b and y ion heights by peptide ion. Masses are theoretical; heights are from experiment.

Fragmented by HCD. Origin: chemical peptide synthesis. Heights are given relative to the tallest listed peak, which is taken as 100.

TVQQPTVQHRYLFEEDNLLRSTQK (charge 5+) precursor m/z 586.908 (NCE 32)
147.113; 37% y1 | 201.123; 73% b2 | 275.171; 4% y2 | 329.182; 11% b3 | 366.722; 5% y6++ | 376.219; 2% y3 |
423.264; 4% y7++ | 457.241; 7% b4 | 463.251; 6% y4 | 480.285; 36% y8++ | 537.799; 13% y9++ | 554.293; 4% b5 |
588.318; 2% b10++ | 602.320; 21% y10++ | 638.002; 6% y15+++ | 655.341; 2% b6 | 666.841; 12% y11++ | 669.849; 2% b11++ |
683.689; 18% y16+++ | 726.391; 27% b12++ | 732.436; 16% y6 | 740.376; 14% y12++ | 759.398; 22% y18+++ | 771.394; 6% b19+++ |
793.080; 20% y19+++ | 796.918; 2% y13++ | 825.431; 100% y20+++ | 928.968; 2% b15++ | 956.500; 2% y15++ | 959.563; 5% y8 |
1025.029; 4% y16++ | 1074.590; 5% y9 | 1089.059; 4% y17++ | 1138.593; 4% y18++ | 1156.587; 3% b19++ | 1189.117; 3% y19++ |
1203.633; 4% y10 | 1332.675; 2% y11

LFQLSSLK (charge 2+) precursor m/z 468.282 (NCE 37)
147.113; 57% y1 | 260.197; 44% y2 | 261.160; 27% b2 | 347.229; 56% y3 | 389.218; 21% b3 | 434.261; 100% y4 |
502.302; 1% b4 | 547.345; 84% y5 | 675.404; 47% y6 | 822.472; 39% y7

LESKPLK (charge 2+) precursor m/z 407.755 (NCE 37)
147.113; 35% y1 | 243.134; 9% b2 | 260.197; 17% y2 | 357.250; 100% y3 | 485.345; 3% y4 | 555.314; 2% b5 |
572.377; 22% y5 | 701.419; 20% y6

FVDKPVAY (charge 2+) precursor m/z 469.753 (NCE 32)
182.081; 91% y1 | 247.144; 28% b2 | 253.118; 31% y2 | 352.187; 3% y3 | 362.171; 8% b3 | 449.239; 100% y4 |
490.266; 5% b4 | 577.334; 15% y5 | 587.319; 5% b5 | 686.387; 11% b6 | 692.361; 82% y6 | 757.424; 15% b7 |
791.430; 24% y7

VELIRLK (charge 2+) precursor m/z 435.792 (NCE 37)
147.113; 6% y1 | 229.118; 36% b2 | 260.197; 7% y2 | 321.737; 4% y5++ | 342.202; 2% b3 | 416.298; 16% y3 |
529.382; 36% y4 | 611.388; 4% b5 | 642.466; 100% y5 | 771.509; 70% y6

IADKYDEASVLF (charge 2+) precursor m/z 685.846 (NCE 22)
166.086; 18% y1 | 185.128; 4% b2 | 279.170; 78% y2 | 300.155; 1% b3 | 378.239; 3% y3 | 428.250; 3% b4 |
453.714; 3% b8++ | 465.271; 3% y4 | 497.230; 15% b9++ | 546.764; 29% b10++ | 591.314; 2% b5 | 603.306; 24% b11++ |
706.341; 3% b6 | 835.383; 5% b7 | 906.420; 10% b8 | 993.452; 27% b9 | 1092.521; 100% b10 | 1186.563; 3% y10 |
1205.605; 12% b11

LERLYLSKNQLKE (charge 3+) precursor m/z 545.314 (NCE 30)
148.060; 100% y1 | 243.134; 4% b2 | 276.155; 44% y2 | 338.195; 10% b5++ | 380.222; 8% y6++ | 389.239; 12% y3 |
394.737; 4% b6++ | 399.235; 9% b3 | 423.738; 15% y7++ | 438.253; 7% b7++ | 480.280; 6% y8++ | 502.300; 26% b8++ |
512.319; 11% b4 | 517.298; 9% y4 | 559.322; 12% b9++ | 618.353; 3% y10++ | 623.351; 40% b10++ | 631.341; 43% y5 |
675.382; 74% b5 | 679.893; 49% b11++ | 743.941; 38% b12++ | 759.436; 13% y6 | 760.925; 7% y12++ | 788.466; 44% b6 |
846.468; 23% y7 | 875.499; 34% b7 | 959.552; 5% y8 | 1003.594; 9% b8

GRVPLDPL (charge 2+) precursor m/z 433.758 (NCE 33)
214.130; 7% b2 | 229.155; 76% y2 | 313.198; 11% b3 | 319.685; 1% b6++ | 344.182; 3% y3 | 368.211; 2% b7++ |
410.251; 1% b4 | 523.335; 14% b5 | 638.362; 100% b6 | 735.415; 2% b7